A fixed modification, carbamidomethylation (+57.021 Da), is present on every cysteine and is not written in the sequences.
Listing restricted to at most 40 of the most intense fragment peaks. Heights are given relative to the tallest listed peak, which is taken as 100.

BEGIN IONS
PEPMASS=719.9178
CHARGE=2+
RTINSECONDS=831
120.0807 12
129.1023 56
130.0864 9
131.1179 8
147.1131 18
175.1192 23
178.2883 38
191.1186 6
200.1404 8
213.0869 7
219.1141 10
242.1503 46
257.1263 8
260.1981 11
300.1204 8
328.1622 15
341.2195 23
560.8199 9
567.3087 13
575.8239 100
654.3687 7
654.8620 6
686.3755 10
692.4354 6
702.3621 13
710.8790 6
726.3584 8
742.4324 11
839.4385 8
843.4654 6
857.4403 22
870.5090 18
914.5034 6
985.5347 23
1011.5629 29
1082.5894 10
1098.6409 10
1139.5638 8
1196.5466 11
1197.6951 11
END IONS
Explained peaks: 129.1023 [y1-18]; 130.0864 [y1-17]; 147.1131 [y1]; 242.1503 [b2]; 260.1981 [y2]; 341.2195 [b3]; 654.3687 [y12-18(2+)]; 654.8620 [y12-17(2+)]; 686.3755 [y6]; 857.4403 [y8]; 985.5347 [y9]; 1197.6951 [y11]
Putative IDs:
1. IQVIKGNPEAEIK (very strong)
Mods: none; Molecular formula: C64H111N17O20; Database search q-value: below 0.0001; Source protein: RNA helicase (Ddx43, D3Z6P9); Observed mass: 1437.821 Da; Residues the ladder does not order: I1-Q2, G6-N7, P8-E11

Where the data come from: Sample species: Mus musculus. Sample conditions: material: chromatoid body from testis; genotype: control (Smg6 floxed, Ngn3-Cre negative); extract: DDX4 immunoprecipitation (chromatoid body isolation). The sample was digested using trypsin. For these measurements the instrument was LTQ Orbitrap Elite and fragmentation was done by HCD.